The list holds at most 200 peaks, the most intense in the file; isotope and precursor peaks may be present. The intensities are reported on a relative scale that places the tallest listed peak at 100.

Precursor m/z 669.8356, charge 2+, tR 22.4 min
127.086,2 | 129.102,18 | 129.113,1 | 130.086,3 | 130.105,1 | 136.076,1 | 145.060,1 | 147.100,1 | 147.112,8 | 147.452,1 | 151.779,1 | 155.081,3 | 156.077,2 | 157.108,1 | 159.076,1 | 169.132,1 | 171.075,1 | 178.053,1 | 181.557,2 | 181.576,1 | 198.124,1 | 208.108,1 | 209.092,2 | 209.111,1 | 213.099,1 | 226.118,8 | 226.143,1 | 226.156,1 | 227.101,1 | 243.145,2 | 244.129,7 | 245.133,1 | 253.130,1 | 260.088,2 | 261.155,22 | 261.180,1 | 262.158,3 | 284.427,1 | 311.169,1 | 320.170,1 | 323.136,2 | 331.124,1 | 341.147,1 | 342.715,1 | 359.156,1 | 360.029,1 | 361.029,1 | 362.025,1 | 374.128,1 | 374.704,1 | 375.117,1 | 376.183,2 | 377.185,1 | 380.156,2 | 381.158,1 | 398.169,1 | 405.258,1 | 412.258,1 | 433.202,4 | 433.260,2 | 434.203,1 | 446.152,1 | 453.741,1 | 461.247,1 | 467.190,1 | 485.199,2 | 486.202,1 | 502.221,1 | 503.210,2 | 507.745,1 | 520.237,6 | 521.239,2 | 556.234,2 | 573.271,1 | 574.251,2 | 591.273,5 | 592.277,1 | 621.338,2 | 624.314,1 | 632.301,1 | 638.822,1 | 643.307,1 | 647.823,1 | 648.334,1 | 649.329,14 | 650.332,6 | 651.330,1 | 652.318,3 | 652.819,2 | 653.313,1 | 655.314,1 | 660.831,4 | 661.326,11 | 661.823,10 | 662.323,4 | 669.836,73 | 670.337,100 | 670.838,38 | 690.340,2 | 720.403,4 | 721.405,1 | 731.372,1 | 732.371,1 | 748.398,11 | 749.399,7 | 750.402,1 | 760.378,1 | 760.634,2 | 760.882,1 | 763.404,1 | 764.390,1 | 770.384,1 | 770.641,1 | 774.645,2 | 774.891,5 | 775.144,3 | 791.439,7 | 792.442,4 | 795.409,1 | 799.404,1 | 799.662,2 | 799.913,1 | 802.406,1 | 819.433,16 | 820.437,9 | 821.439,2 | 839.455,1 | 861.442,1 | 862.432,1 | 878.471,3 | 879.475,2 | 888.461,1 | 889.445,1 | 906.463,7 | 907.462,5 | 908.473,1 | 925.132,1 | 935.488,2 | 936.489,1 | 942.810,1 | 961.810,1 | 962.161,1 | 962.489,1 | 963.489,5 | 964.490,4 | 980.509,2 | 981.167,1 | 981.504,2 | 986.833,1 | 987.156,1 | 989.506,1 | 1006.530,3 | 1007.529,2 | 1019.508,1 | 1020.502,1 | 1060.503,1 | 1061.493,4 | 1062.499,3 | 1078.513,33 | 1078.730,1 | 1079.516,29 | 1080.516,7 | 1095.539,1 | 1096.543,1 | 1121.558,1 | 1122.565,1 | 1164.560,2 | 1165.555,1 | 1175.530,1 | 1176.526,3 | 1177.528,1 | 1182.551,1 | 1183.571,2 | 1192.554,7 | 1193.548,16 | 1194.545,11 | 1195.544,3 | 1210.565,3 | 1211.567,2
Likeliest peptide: RYLSEVASGDNK
Confidence in the match: 99%
Competing matches: nothing close
Modifications: none; Chemical formula: C56H91N17O21; Calculated monoisotopic mass: 1337.6575 Da; Precursor error: -0.7 ppm; Share of listed intensity explained: 79%; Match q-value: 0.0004; Species: Homo sapiens; Stretches of unproven order: S4-E5
Annotation:
y1-H2O	129.10
a1	129.11
y1-NH3	130.09
y1-H2O isotope	130.11
imm(Y)	136.08
int. SG	145.06
y1	147.11
int. AS	159.08
y2-H2O	243.15
y2-NH3	244.13
y2-NH3 isotope	245.13
int. SGD	260.09
y2	261.16
y2 isotope	262.16
b2	320.17
int. ASGD	331.12
y3-NH3	359.16
int. SGDN	374.13
b6^2	374.70
y3	376.18
y3 isotope	377.19
a3	405.26
y4	433.20
b3	433.26
y4 isotope	434.20
b8^2	453.74
y5-H2O	502.22
y5-NH3	503.21
y5	520.24
y5 isotope	521.24
y6-NH3	574.25
y6	591.27
y6 isotope	592.28
a5	621.34
b5-NH3	632.30
b5	649.33
b5 isotope	650.33
b5 2nd isotope	651.33
p-H2O^2	660.83
p-NH3^2	661.33
p-NH3^2 isotope	661.82
p-NH3^2 2nd isotope	662.32
p^2	669.84
p^2 isotope	670.34
p^2 2nd isotope	670.84
y7	690.34
a6	720.40
a6 isotope	721.41
b6-NH3	731.37
b6-NH3 isotope	732.37
b6	748.40
b6 isotope	749.40
b6 2nd isotope	750.40
a7	791.44
a7 isotope	792.44
b7-NH3	802.41
b7	819.43
b7 isotope	820.44
b7 2nd isotope	821.44
a8	878.47
a8 isotope	879.48
b8-H2O	888.46
b8-NH3	889.45
b8	906.46
b8 isotope	907.46
b8 2nd isotope	908.47
a9	935.49
a9 isotope	936.49
b9	963.49
b9 isotope	964.49
y10	1019.51
y10 isotope	1020.50
b10-H2O	1060.50
b10-NH3	1061.49
b10-NH3 isotope	1062.50
b10	1078.51
b10 isotope	1079.52
b10 2nd isotope	1080.52
y11-H2O	1164.56
y11-H2O isotope	1165.56
b11-NH3	1175.53
y11	1182.55
b11	1192.55

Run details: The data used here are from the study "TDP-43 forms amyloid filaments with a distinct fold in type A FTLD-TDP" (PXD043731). Organism of origin: Homo sapiens. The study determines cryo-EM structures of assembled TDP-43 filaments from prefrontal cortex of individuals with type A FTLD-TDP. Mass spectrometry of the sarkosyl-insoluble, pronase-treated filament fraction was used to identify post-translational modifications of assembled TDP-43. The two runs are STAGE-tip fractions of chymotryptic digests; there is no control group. Protein cleavage by chymotrypsin. Peptides were fragmented with HCD and the spectra were recorded on Orbitrap Eclipse.